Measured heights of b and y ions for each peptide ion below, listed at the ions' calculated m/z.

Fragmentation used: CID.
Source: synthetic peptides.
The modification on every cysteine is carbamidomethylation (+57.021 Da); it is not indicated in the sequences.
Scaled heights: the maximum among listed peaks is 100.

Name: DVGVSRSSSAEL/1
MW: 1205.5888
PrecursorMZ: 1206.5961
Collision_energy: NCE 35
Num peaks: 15
371.193 1 b4
458.225 1 b5
506.246 1 y5
593.278 1 y6
614.326 2 b6
701.358 1 b7
749.379 1 y7
788.390 1 b8
836.411 1 y8
875.422 1 b9
935.479 1 y9
946.459 3 b10
992.501 3 y10
1075.501 18 b11
1091.569 100 y11

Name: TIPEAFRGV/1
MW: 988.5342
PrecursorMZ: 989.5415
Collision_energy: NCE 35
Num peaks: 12
312.192 1 b3
331.209 3 y3
441.234 1 b4
478.277 5 y4
512.271 5 b5
549.314 100 y5
659.340 11 b6
678.357 2 y6
775.410 43 y7
815.441 84 b7
872.462 32 b8
888.494 21 y8

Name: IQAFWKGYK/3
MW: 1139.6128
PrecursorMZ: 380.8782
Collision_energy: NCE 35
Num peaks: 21
147.113 1 y1
184.102 1 y3 2+
242.150 10 b2
248.150 1 y4 2+
310.176 1 y2
313.187 1 b3
341.190 1 y5 2+
367.198 4 y3
414.724 4 y6 2+
416.229 1 b7 2+
450.242 100 y7 2+
460.255 1 b4
495.293 1 y4
514.272 28 y8 2+
646.335 1 b5
681.372 3 y5
774.430 1 b6
828.440 1 y6
831.451 1 b7
899.477 1 y7
994.515 1 b8

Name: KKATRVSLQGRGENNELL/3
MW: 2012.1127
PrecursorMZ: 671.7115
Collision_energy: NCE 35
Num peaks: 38
215.145 1 b4 2+
245.186 3 y2
257.197 1 b2
293.195 1 b5 2+
328.234 1 b3
342.729 1 b6 2+
374.229 1 y3
386.245 1 b7 2+
429.282 1 b4
442.787 1 b8 2+
488.271 1 y4
506.817 2 b9 2+
565.283 1 y10 2+
585.383 8 b5
602.314 1 y5
613.378 7 b11 2+
684.452 1 b6
706.410 2 b13 2+
714.876 1 y13 2+
731.357 1 y6
763.432 3 b14 2+
771.484 1 b7
788.378 1 y7
792.926 1 y14 2+
820.453 12 b15 2+
843.450 2 y15 2+
878.969 39 y16 2+
884.974 100 b16 2+
941.516 39 b17 2+
943.016 77 y17 2+
1001.501 1 y9
1012.626 1 b9
1129.560 1 y10
1225.749 1 b11
1242.644 1 y11
1329.676 1 y12
1411.813 1 b13
1428.744 1 y13

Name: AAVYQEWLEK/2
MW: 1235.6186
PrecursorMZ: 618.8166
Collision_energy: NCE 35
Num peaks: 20
242.150 20 b3
276.155 11 y2
352.684 1 y5 2+
389.239 18 y3
405.213 11 b4
416.714 2 y6 2+
498.245 21 y7 2+
533.272 14 b5
547.779 94 y8 2+
575.319 30 y4
583.298 6 y9 2+
662.314 14 b6
704.361 45 y5
832.420 65 y6
848.394 13 b7
961.478 18 b8
995.483 100 y7
1090.520 20 b9
1094.552 21 y8
1165.589 1 y9

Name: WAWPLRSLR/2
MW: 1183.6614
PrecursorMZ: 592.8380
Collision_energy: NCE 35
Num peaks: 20
175.119 43 y1
258.124 32 b2
266.172 2 y4 2+
288.203 4 y2
371.240 48 y6 2+
375.235 24 y3
444.203 21 b3
449.240 100 b7 2+
464.280 45 y7 2+
499.798 41 y8 2+
505.782 19 b8 2+
531.336 9 y4
644.420 8 y5
654.340 1 b5
741.473 45 y6
810.441 22 b6
897.473 19 b7
927.552 9 y7
998.589 24 y8
1010.557 88 b8

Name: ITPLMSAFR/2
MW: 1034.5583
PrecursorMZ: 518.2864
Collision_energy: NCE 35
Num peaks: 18
175.119 1 y1
215.139 9 b2
306.152 1 y5 2+
312.192 1 b3
322.187 1 y2
393.224 1 y3
411.221 100 y7 2+
425.276 17 b4
461.744 4 y8 2+
480.257 3 y4
556.316 2 b5
611.297 3 y5
643.348 1 b6
714.385 1 b7
724.381 1 y6
821.434 32 y7
861.454 1 b8
922.482 1 y8

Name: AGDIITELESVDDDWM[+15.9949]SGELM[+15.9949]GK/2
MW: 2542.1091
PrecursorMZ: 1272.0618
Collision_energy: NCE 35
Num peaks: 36
357.177 1 b4
464.254 9 y4
470.261 4 b5
571.309 2 b6
593.296 2 y5
650.318 6 y6
700.351 8 b7
708.276 1 y12 2+
737.350 19 y7
801.327 2 y14 2+
813.435 13 b8
884.385 17 y8
922.390 1 y16 2+
942.478 27 b9
1029.510 8 b10
1037.435 3 y18 2+
1070.464 19 y9
1128.578 10 b11
1150.519 2 y20 2+
1185.491 18 y10
1208.033 3 y21 2+
1236.543 5 y22 2+
1243.605 12 b12
1300.518 18 y11
1358.632 5 b13
1415.545 100 y12
1473.659 8 b14
1514.614 22 y13
1601.646 60 y14
1659.738 6 b15
1730.688 21 y15
1806.774 6 b16
1843.772 14 y16
1893.806 3 b17
1950.827 1 b18
1972.815 5 y17